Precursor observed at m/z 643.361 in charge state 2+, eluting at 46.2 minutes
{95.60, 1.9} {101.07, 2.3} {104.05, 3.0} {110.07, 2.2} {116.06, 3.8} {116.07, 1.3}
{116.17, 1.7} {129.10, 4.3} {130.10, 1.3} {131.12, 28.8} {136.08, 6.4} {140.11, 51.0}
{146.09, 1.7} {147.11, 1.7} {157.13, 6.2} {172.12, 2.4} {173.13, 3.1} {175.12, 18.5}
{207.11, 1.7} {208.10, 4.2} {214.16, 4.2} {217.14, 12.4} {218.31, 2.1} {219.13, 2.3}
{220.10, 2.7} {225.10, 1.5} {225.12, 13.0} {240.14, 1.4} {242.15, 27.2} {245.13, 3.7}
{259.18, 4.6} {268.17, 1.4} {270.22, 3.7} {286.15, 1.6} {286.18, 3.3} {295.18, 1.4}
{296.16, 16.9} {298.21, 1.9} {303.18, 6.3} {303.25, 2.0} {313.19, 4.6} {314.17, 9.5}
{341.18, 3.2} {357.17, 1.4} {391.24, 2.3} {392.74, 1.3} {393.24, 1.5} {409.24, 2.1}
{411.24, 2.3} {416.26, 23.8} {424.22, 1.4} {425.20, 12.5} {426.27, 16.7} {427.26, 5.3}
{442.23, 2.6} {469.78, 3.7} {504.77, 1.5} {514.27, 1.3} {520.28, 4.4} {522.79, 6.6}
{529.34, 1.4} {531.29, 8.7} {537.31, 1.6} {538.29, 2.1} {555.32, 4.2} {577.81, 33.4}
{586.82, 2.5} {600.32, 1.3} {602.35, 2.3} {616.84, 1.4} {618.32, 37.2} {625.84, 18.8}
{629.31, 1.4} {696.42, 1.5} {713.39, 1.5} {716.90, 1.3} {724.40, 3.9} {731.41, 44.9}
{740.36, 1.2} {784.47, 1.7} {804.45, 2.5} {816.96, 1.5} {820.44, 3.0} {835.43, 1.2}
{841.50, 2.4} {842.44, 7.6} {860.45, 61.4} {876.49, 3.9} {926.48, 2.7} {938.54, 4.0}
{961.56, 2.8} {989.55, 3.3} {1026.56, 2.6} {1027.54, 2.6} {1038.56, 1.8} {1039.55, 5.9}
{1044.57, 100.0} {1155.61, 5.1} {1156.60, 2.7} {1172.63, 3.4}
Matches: {"IQK(prop)ELSDLQR": "probable"}
Modified residues: propionylation on K3
Formula: C55H96N16O19
Cleavages seen: 9 of 9
From protein: Ubiquitin-conjugating enzyme E2 D1 (UBE2D1, P51668)
Protein positions: 6-15
Taxon: Homo sapiens
Neutral mass: 1284.707 Da
Fragment matches: 175.12 -> y1, 303.18 -> y2, 416.26 -> y3, 531.29 -> y4, 618.32 -> y5, 731.41 -> y6, 860.45 -> y7, 1044.57 -> y8, 522.79 -> y8 2+, 1172.63 -> y9, 586.82 -> y9 2+, 242.15 -> b2, 426.27 -> b3, 555.32 -> b4, 514.27 -> y4-NH3, 713.39 -> y6-H2O, 842.44 -> y7-H2O, 1026.56 -> y8-H2O, 1027.54 -> y8-NH3, 1155.61 -> y9-NH3, 577.81 -> y9-H2O 2+, 225.12 -> b2-NH3, 409.24 -> b3-NH3, 537.31 -> b4-H2O, 538.29 -> b4-NH3, 214.16 -> a2, 286.18 -> internal K(prop)E-CO, 296.16 -> internal K(prop)E-H2O, 313.19 -> internal QK(prop), 314.17 -> internal K(prop)E, 424.22 -> internal QK(prop)E-H2O, 442.23 -> internal QK(prop)E, 101.07 -> imm. Q

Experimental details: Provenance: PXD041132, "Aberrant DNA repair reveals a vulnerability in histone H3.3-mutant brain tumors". This one is from Homo sapiens. Conditions of this sample: strain: U2OS; material: cells (histone gel bands from total extract). The protease used was trypsin. Run on Q Exactive HF, fragmented with HCD.